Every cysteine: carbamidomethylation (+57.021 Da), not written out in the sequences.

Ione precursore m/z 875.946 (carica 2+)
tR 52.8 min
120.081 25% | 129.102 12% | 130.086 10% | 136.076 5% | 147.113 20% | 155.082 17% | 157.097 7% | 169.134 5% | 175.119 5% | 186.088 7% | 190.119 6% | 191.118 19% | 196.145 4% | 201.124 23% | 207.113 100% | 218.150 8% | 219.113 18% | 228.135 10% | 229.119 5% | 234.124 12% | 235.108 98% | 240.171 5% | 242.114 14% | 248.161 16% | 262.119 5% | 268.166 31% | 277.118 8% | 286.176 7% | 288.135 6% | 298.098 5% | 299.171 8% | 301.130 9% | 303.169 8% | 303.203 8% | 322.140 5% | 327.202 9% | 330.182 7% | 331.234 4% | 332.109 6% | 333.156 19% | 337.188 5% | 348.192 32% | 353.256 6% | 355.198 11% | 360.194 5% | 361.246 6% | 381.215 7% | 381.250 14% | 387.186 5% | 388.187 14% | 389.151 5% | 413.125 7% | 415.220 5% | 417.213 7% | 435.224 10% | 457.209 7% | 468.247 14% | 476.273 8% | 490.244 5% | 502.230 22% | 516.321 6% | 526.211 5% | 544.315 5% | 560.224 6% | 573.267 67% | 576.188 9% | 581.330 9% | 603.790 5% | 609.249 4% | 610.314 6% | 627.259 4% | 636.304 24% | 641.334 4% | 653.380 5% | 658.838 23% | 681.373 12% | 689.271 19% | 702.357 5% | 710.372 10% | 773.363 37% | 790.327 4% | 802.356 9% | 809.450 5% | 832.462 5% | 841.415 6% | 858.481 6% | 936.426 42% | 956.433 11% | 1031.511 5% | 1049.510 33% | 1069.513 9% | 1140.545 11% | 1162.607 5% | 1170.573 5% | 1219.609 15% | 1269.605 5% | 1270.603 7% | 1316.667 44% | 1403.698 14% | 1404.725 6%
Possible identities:
1) SFLSPGIIYHCDLTK (secure, 99%)
Modified residues: only the fixed ones
Matched intensity: 59%
Organism: Homo sapiens
Annotated peaks:
  120.081 F immonium
  129.102 y1-H2O
  130.086 y1-NH3
  136.076 Y immonium
  147.113 y1
  155.082 internal-PG
  201.124 internal-LS
  207.113 a2
  229.119 internal-DL
  235.108 b2
  242.114 internal-SPG
  248.161 y2
  268.166 internal-PGI
  298.098 internal-HC
  301.130 internal-YH
  330.182 b3-H2O
  348.192 b3
  355.198 internal-LSPG
  361.246 y3
  381.250 internal-PGII
  389.151 internal-CDL
  413.125 internal-HCD
  417.213 b4-H2O
  435.224 b4
  476.273 y4
  526.211 internal-HCDL
  544.315 internal-PGIIY
  576.188 internal-YHCD
  610.314 y10(2+)
  636.304 y5
  658.838 y11(2+)
  681.373 internal-PGIIYH
  702.357 y12(2+)
  773.363 y6
  936.426 y7
  1049.510 y8
  1219.609 y10
  1316.667 y11
  1403.698 y12

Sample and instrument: Material from Homo sapiens was analysed. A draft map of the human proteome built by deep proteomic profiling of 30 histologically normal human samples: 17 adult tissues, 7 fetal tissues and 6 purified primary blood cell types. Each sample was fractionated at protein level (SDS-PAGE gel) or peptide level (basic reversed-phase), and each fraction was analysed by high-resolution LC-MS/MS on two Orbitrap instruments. Experimental condition: clinical group: histologically normal; time: adult; material: monocytes; extract: basic reversed-phase peptide fractionation; method: basic reversed-phase fractionation, LTQ Orbitrap Elite; fraction: 03. The peptide ions were fragmented by HCD.